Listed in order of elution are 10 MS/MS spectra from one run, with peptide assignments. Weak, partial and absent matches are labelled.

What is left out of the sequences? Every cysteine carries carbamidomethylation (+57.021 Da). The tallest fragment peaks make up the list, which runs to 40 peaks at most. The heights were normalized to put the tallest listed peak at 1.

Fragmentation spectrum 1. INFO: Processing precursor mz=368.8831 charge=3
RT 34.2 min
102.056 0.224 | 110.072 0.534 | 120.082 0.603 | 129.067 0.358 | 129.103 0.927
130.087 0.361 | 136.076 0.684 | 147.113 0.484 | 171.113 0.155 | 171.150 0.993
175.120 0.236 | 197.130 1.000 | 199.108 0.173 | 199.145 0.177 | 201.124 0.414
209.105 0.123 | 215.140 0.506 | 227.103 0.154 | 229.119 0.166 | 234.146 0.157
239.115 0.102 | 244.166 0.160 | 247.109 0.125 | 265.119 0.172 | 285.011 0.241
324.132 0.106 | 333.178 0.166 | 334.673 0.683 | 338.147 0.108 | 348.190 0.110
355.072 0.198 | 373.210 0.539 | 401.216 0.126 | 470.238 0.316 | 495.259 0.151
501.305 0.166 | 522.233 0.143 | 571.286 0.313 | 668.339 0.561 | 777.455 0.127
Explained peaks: 147.11 is y1 | 373.21 is y3 | 501.31 is y4 | 777.46 is y6 | 199.15 is b2 | 129.10 is y1-H2O | 130.09 is y1-NH3 | 171.15 is a2 | 102.06 is Imm-E | 136.08 is Imm-Y
Call: VVEYIKPEK 0.99
Mods: none
Protein: Lipoyl synthase, mitochondrial (LAB5, P0CH67)
Location: 319-327
Organism: Candida albicans
Order taken from the database: Y4-I5, P7-E8

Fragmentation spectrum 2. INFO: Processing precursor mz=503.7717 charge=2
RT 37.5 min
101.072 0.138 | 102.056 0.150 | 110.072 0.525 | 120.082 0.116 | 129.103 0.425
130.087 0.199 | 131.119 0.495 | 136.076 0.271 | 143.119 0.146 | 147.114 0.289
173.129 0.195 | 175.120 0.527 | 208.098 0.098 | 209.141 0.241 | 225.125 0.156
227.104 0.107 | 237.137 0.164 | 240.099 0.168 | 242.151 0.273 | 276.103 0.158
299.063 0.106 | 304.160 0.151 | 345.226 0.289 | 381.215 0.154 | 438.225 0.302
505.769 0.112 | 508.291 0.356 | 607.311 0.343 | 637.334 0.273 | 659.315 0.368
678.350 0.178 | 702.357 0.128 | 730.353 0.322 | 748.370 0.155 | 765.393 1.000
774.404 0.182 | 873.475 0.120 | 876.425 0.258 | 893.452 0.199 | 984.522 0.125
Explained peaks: 175.12 is y1 | 345.23 is y3 | 508.29 is y4 | 637.33 is y5 | 765.39 is y6 | 893.45 is y7 | 242.15 is b2 | 748.37 is y6-NH3 | 876.43 is y7-NH3 | 438.23 is y7-H2O(2+) | 225.13 is b2-NH3 | 101.07 is Imm-Q | 102.06 is Imm-E | 136.08 is Imm-Y
Call: IQQEYGIR 0.99
Mods: none
Protein: Vacuolar transporter chaperone complex subunit 4 (VTC4, Q59PH5)
Location: 498-505
Organism: Candida albicans
Order taken from the database: G6-I7
Probably mixed in: RGQTSEAVAPESFK, 3+, precursor 502.93. Ions: 147.11 is y1 | 381.22 is y3 | 607.31 is y5 | 659.32 is b6 | 678.35 is y6 | 730.35 is b7

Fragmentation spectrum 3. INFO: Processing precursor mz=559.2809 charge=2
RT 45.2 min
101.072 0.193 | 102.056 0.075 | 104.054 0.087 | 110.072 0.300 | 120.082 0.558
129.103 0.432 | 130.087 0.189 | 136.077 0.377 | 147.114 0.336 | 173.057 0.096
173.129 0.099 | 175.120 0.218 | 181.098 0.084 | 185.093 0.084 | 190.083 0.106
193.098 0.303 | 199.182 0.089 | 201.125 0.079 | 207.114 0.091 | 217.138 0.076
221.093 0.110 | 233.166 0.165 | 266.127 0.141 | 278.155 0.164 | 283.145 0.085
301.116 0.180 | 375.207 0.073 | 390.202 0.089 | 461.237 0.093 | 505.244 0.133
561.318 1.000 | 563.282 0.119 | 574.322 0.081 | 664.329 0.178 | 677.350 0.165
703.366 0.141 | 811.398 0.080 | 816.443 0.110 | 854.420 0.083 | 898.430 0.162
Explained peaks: 147.11 is y1 | 278.16 is y2 | 266.13 is b3 | 129.10 is y1-H2O | 130.09 is y1-NH3 | 101.07 is a2 | 104.05 is Imm-M | 110.07 is Imm-H | 120.08 is Imm-F
Call: AGHFAQLDMK 0.90
Mods: none
Protein: Aha1p (AHA1, A0A1D8PU72)
Location: 290-299
Organism: Candida albicans
Order taken from the database: A1-H3, F4-D8
Probably mixed in: GYSFTTSAER, 2+, precursor 559.76. Ions: 175.12 is y1 | 221.09 is b2 | 563.28 is y5 | 664.33 is y6 | 811.40 is y7 | 898.43 is y8

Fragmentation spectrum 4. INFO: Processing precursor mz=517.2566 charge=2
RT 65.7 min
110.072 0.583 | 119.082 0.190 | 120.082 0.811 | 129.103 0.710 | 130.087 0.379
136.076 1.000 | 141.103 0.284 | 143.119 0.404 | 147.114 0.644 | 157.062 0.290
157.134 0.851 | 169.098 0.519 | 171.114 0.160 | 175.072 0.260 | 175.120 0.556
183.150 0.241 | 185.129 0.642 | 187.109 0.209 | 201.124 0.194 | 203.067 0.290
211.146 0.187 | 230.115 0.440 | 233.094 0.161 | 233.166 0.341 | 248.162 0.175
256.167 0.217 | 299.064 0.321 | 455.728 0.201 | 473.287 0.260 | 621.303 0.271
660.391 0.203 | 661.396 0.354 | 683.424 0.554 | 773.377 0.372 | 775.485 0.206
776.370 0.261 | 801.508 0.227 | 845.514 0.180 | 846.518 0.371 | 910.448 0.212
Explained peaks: 147.11 is y1 | 129.10 is y1-H2O | 130.09 is y1-NH3 | 201.12 is y2-NH3 | 187.11 is a2 | 120.08 is Imm-F | 136.08 is Imm-Y
Call: VDYAYGFAK 0.60; or none of these 0.40

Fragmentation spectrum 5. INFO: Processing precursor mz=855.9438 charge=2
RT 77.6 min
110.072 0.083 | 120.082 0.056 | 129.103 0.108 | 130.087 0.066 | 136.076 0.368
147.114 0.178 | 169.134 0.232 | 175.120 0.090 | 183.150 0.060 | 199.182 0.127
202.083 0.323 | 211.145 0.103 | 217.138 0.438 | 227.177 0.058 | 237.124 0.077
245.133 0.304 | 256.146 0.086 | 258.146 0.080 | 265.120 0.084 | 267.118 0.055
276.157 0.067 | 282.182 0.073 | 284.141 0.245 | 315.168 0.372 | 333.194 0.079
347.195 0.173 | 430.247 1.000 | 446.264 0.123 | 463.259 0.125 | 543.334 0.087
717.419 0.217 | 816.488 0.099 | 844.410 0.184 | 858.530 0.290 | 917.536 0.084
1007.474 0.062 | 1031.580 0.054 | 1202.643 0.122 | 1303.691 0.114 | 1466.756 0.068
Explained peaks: 147.11 is y1 | 276.16 is y2 | 347.20 is y3 | 446.26 is y4 | 717.42 is y7 | 816.49 is y8 | 917.54 is y9 | 1031.58 is y10 | 1202.64 is y12 | 1303.69 is y13 | 1466.76 is y14 | 245.13 is b2 | 129.10 is y1-H2O | 130.09 is y1-NH3 | 258.15 is y2-H2O | 217.14 is a2 | 315.17 is internal NTV | 136.08 is Imm-Y
Call: IMYTGNNTVGTIVAEK 0.99
Mods: none
Protein: Aldehyde dehydrogenase (CAALFM_C100410CA, A0A1D8PC76)
Location: 210-225
Organism: Candida albicans
Order taken from the database: I1-M2, G5-N6, G10-I12

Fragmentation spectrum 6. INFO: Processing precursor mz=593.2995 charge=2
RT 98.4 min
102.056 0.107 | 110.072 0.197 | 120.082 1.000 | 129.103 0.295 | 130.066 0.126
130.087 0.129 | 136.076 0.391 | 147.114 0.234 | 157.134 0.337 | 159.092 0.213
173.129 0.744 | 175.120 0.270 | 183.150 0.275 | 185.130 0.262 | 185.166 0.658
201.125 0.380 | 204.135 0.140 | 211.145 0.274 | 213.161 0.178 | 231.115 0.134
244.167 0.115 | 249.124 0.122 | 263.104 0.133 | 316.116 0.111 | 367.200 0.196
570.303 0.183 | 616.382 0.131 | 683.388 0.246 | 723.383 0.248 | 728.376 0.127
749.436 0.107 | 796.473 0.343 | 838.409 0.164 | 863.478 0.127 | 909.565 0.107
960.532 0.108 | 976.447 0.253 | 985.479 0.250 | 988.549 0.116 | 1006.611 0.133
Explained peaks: 175.12 is y1 | 723.38 is y6 | 838.41 is y7 | 985.48 is y8 | 201.13 is b2 | 173.13 is a2 | 120.08 is Imm-F | 136.08 is Imm-Y
Call: SIFDSYANLR 0.90
Mods: none
Protein: Msu1p (MSU1, A0A1D8PI61)
Location: 105-114
Organism: Candida albicans
Order taken from the database: S1-I2, S5-L9

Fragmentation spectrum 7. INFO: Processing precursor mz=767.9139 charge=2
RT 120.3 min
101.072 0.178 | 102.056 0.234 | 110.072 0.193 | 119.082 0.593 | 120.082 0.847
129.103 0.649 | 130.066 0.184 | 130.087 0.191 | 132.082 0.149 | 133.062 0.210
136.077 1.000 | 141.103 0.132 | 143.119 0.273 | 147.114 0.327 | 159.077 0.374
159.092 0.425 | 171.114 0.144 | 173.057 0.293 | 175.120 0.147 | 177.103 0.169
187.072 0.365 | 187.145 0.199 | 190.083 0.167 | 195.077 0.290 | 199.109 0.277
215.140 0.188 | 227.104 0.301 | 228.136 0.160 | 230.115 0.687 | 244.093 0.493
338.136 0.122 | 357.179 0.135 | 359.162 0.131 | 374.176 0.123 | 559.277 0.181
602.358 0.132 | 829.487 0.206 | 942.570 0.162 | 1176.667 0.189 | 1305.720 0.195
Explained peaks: 147.11 is y1 | 602.36 is y5 | 829.49 is y7 | 942.57 is y8 | 1176.67 is y10 | 1305.72 is y11 | 230.12 is b2 | 359.16 is b3 | 129.10 is y1-H2O | 130.09 is y1-NH3 | 357.18 is internal LNE | 101.07 is Imm-Q | 102.06 is Imm-E | 120.08 is Imm-F
Call: TQESFINLNEVLK 0.99
Mods: none
Protein: SRPBCC domain-containing protein (CAALFM_C403370CA, A0A1D8PLT3)
Location: 134-146
Organism: Candida albicans
Order taken from the database: T1-Q2, S4-F5, N7-L8, N9-L12

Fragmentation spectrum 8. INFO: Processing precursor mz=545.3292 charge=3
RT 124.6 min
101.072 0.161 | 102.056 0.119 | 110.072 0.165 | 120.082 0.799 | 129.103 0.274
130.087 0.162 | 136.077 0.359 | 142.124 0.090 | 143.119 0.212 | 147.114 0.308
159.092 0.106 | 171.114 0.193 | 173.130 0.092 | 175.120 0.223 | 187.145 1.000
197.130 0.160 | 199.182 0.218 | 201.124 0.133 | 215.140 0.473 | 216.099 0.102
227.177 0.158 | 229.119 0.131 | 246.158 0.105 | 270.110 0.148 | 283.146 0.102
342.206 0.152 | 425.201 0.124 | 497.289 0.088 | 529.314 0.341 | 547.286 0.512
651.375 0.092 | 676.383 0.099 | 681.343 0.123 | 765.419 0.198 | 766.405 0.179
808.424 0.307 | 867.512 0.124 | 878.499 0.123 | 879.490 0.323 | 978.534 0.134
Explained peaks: 147.11 is y1 | 497.29 is y4 | 867.51 is y8 | 129.10 is y1-H2O | 130.09 is y1-NH3 | 101.07 is a1 | 102.06 is Imm-E | 110.07 is Imm-H
Call: QEGLIIISGIIHNVK 0.60; or KKALDVTLQFITTR 0.10; or none of these 0.30
Different peptides fit this precursor.

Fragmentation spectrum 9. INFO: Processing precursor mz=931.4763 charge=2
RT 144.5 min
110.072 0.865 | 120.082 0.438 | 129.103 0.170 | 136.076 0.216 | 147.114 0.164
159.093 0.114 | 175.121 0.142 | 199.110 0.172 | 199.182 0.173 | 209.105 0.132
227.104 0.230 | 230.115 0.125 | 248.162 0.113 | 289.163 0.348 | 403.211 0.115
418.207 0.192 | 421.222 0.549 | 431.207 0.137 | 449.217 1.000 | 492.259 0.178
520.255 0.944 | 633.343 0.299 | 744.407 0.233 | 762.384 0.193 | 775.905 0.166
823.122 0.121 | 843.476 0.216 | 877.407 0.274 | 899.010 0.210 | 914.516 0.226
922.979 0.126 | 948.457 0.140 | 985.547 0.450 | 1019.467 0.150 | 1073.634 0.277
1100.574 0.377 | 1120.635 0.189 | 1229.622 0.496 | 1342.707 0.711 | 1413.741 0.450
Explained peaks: 175.12 is y1 | 289.16 is y3 | 418.21 is y4 | 744.41 is y7 | 843.48 is y8 | 914.52 is y9 | 985.55 is y10 | 1100.57 is y11 | 1229.62 is y12 | 1342.71 is y13 | 1413.74 is y14 | 775.91 is y15(2+) | 449.22 is b4 | 520.26 is b5 | 633.34 is b6 | 762.38 is b7 | 877.41 is b8 | 948.46 is b9 | 431.21 is b4-H2O | 421.22 is a4 | 492.26 is a5 | 922.98 is precursor-NH3(2+) | 209.11 is internal HA | 110.07 is Imm-H
Call: [-17.0265]-QVTHALEDAAVNLVEGGR 0.99
Mods: cyclisation to pyroglutamate on the N-terminus
Protein: Sterol 24-C-methyltransferase (ERG6, O74198)
Location: 339-356
Organism: Candida albicans
Order taken from the database: Q1-T3, N12-V14

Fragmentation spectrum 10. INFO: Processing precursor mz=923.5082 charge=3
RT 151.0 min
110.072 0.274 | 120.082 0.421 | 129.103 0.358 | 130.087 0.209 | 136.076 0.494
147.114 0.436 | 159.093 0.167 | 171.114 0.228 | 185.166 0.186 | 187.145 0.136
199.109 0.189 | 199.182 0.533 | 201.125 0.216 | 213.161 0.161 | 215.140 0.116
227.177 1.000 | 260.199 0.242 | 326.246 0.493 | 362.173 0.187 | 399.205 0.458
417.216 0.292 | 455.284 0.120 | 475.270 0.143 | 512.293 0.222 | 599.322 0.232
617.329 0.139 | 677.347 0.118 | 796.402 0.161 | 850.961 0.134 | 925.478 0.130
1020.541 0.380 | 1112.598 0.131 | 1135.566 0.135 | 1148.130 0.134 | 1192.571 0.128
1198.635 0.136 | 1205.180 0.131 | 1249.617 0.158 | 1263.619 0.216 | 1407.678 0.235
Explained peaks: 147.11 is y1 | 260.20 is y2 | 187.15 is y3(2+) | 455.28 is y9(2+) | 199.11 is b2 | 362.17 is b3 | 1198.64 is b23(2+) | 129.10 is y1-H2O | 130.09 is y1-NH3 | 171.11 is a2 | 110.07 is Imm-H | 120.08 is Imm-F | 136.08 is Imm-Y
Call: TPYIDFLRPIIADADTGHGGITAIIK 0.60; or none of these 0.40
Probably mixed in: IIVLSANDPFVMAAWAK, 2+, precursor 923.50. Ions: 227.18 is b2 | 326.25 is b3 | 475.27 is y4 | 677.35 is y6 | 1020.54 is y9 | 1135.57 is y10 | 1249.62 is y11 | 1407.68 is y13

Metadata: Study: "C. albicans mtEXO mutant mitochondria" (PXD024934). The sample under study is from Candida albicans. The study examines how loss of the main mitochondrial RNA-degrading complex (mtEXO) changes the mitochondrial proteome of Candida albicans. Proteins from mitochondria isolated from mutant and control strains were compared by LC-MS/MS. Digest: trypsin. Instrument = LTQ Orbitrap Elite; fragmentation = HCD.